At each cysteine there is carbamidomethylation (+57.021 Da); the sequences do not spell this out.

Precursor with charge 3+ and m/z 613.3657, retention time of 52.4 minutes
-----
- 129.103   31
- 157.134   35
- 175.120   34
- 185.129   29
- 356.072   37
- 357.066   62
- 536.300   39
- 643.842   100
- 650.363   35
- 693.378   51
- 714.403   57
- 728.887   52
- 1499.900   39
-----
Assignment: ALLIKLDGQVLDLDRR 90%
Mods: none | Mass error: -1.8 ppm | Intensity explained: 38% | Species: Caulobacter vibrioides | Measured neutral mass: 1837.075 Da | Order taken from the database: A1-L2, L6-D7, G8-R15
Annotated peaks: 157.13 -> a2 | 175.12 -> y1 | 185.13 -> b2 | 536.30 -> y9^2 | 650.36 -> y11^2 | 714.40 -> y12^2

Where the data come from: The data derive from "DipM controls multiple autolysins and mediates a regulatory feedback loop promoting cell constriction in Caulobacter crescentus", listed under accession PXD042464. Taxon: Caulobacter vibrioides. Experimental condition: strain: NA1000 derivative; material: cells; extract: anti-FLAG co-immunoprecipitation after formaldehyde crosslinking. For digestion, trypsin was used. Instrument used: Q Exactive Plus. Fragmentation used: HCD.